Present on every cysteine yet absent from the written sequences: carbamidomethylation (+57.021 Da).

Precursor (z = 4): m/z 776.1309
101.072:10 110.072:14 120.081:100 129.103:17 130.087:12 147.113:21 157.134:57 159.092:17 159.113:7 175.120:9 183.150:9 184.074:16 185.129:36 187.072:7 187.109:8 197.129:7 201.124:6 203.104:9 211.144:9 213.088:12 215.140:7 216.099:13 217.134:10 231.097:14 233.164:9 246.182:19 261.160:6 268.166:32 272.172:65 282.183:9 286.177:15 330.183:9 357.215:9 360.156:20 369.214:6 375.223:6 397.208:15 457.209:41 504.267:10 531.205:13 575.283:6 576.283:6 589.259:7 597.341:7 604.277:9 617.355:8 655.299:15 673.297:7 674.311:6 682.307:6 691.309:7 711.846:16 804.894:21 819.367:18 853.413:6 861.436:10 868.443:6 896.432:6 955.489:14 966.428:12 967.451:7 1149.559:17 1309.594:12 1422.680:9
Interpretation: ALTEPPFDFSQFLSVICGHSNHLEEVK
P(correct): 99%
Mods: only the fixed ones | Molecular formula: C140H209N35O43S | Calculated mass: 3100.4964 Da | Share of listed intensity explained: 73% | Neutral mass: 3100.494 Da
What each peak is:
| m/z | ion |
|---|---|
| 101.072 | imm. Q |
| 110.072 | imm. H |
| 120.081 | imm. F |
| 129.103 | y1-H2O |
| 130.087 | y1-NH3 |
| 147.113 | y1 |
| 157.134 | a2 |
| 159.113 | internal SV-CO |
| 185.129 | b2 |
| 187.109 | internal SV |
| 197.129 | internal LT-H2O |
| 201.124 | internal LS |
| 203.104 | internal TE-CO |
| 213.088 | internal TE-H2O |
| 215.140 | internal LT |
| 216.099 | internal SQ |
| 231.097 | internal TE |
| 233.164 | internal FL-CO |
| 246.182 | y2 |
| 261.160 | internal FL |
| 268.166 | b3-H2O |
| 286.177 | b3 |
| 357.215 | y3-H2O |
| 360.156 | internal PFD |
| 375.223 | y3 |
| 397.208 | b4-H2O |
| 457.209 | internal PPFD |
| 504.267 | y4 |
| 575.283 | y10^2 |
| 604.277 | internal PPFDF |
| 617.355 | y5 |
| 655.299 | y11^2 |
| 691.309 | internal PPFDFS |
| 711.846 | y12^2 |
| 804.894 | y14^2 |
| 853.413 | b8-H2O |
| 861.436 | y15^2 |
| 868.443 | y7 |
| 896.432 | y23^3 |
| 955.489 | y8 |
| 1149.559 | y10 |
| 1309.594 | y11 |
| 1422.680 | y12 |

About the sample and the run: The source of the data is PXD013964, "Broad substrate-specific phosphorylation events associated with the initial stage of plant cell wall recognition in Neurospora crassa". The origin of the sample is Neurospora crassa. Sample details: strain: FGSC 2489; genotype: wild type; medium: Vogel's salts, pre-grown on 2% sucrose; treatment: cellobiose; dose: 0.5%; time: 2 minute. Digestion protease: trypsin. The mass spectrometer used for acquisition was Q Exactive.